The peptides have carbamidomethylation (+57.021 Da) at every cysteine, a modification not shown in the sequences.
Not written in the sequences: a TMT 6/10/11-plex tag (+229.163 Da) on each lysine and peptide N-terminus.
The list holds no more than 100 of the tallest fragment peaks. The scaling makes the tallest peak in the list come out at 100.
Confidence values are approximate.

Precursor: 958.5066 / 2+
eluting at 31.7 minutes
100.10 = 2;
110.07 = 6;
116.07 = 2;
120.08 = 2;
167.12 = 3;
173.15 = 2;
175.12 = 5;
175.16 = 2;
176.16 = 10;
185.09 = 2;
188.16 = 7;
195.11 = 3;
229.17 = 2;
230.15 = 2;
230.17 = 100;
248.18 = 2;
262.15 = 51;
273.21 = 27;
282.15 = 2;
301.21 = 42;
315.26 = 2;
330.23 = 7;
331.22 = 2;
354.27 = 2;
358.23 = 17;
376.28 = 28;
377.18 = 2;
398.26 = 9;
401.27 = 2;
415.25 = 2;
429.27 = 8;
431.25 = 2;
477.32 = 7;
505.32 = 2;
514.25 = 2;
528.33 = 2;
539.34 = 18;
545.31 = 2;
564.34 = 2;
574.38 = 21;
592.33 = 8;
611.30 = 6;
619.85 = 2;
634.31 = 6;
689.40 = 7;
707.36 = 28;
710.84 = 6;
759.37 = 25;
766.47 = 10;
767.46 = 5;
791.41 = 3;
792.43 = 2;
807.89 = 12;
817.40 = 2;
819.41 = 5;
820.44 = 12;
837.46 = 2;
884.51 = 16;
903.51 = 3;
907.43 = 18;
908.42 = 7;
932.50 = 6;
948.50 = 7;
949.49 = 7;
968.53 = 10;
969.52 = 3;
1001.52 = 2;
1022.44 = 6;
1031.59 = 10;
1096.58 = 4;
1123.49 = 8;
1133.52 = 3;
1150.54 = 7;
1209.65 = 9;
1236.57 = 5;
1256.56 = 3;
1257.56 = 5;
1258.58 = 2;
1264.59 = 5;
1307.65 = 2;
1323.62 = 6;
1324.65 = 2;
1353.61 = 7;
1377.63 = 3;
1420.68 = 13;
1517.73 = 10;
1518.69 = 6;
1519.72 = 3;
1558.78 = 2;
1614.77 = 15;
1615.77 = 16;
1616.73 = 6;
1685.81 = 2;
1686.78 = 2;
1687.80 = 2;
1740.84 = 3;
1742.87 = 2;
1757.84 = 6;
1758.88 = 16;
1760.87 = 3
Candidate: QAYDLQSDNLYK (45%); alternatively QAYDLQSDNIYK (45%)
These differ only by I and L, which have the same mass.
Precursor neutral mass: 1914.999 Da
Fragment matches, taking the likeliest candidate:
m/z 376.28: y1 +K
m/z 539.34: y2 +Y
m/z 766.47: y4 +NL
m/z 968.53: y6 +SD
m/z 1096.58: y7 +Q
m/z 1209.65: y8 +L
m/z 1558.78: y11 +AYD
m/z 358.23: b1 +Q
m/z 429.27: b2 +A
m/z 592.33: b3 +Y
m/z 707.36: b4 +D
m/z 820.44: b5 +L
m/z 948.50: b6 +Q
m/z 1150.54: b8 +SD
m/z 1264.59: b9 +N
m/z 1307.65: y9-NH3
m/z 1133.52: b8-NH3
m/z 330.23: a1
m/z 401.27: a2
m/z 564.34: a3
m/z 230.17: intact tag

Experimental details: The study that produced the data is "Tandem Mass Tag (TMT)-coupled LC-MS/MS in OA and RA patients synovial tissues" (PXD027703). Source organism: Homo sapiens. Recorded for this sample: run type: fraction series; material: synovial tissue; mixed groups: rheumatoid arthritis pools and osteoarthritis pools; extract: high pH reversed-phase peptide fraction. The digestion used trypsin. Instrument: Q Exactive, HCD.